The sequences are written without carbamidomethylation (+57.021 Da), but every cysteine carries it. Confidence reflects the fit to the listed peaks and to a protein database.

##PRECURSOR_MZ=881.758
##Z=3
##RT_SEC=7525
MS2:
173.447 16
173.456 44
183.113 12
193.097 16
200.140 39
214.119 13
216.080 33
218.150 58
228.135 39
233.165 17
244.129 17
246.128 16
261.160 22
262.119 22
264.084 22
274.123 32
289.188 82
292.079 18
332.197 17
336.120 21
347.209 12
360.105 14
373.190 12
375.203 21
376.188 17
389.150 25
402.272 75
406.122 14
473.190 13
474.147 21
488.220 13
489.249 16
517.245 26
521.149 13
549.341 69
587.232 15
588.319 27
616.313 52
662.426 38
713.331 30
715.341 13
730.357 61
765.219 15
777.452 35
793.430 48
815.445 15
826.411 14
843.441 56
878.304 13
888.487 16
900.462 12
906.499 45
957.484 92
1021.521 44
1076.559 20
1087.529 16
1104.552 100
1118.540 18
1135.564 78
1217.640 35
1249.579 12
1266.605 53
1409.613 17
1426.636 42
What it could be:
  KDCLVNIGGFLCMNDEDLFLAAK [99%]
Mods: only the fixed ones | Formula: C115H183N29O36S3 | Calculated mass: 2642.2543 Da | Explained intensity: 87% | Backbone bonds with an ion: 19 of 22 | Protein: Tyrosine phenol-lyase (tpl, Q8RHM6) | Position in protein: 260-282 | Taxon: Fusobacterium nucleatum | Residues the ladder does not order: K1-D2, C3-L4, A22-K23
Assignments: 218.150 is y2, 289.188 is y3, 402.272 is y4, 549.341 is y5, 662.426 is y6, 777.452 is y7, 906.499 is y8, 1021.521 is y9, 1135.564 is y10, 1266.605 is y11, 1426.636 is y12, 244.129 is b2, 517.245 is b4, 616.313 is b5, 730.357 is b6, 843.441 is b7, 900.462 is b8, 957.484 is b9, 1104.552 is b10, 1217.640 is b11, 200.140 is y2-H2O, 888.487 is y8-H2O, 1118.540 is y10-NH3, 1249.579 is y11-NH3, 1409.613 is y12-NH3, 713.331 is b6-NH3, 826.411 is b7-NH3, 1087.529 is b10-NH3, 489.249 is a4, 588.319 is a5, 815.445 is a7, 1076.559 is a10, 214.119 is int VN, 228.135 is int NI, 233.165 is int FL-CO, 246.128 is int CL-CO, 261.160 is int FL, 262.119 is int GGF, 264.084 is int CM-CO, 274.123 is int CL, 292.079 is int CM, 332.197 is int FLA, 360.105 is int DED, 373.190 is int CLV, 375.203 is int IGGF, 376.188 is int DLF, 389.150 is int DCL, 406.122 is int CMN, 473.190 is int DEDL, 474.147 is int NDED, 488.220 is int DCLV, 521.149 is int CMND

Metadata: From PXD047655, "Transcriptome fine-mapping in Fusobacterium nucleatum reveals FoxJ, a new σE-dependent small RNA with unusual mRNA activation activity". Sample origin: Fusobacterium nucleatum subsp. nucleatum ATCC 23726. Sample conditions: strain: ATCC 23726; material: cells; genome: NZ_CP028109.1. The enzyme used for digestion was trypsin. Acquisition: HCD on Orbitrap Fusion.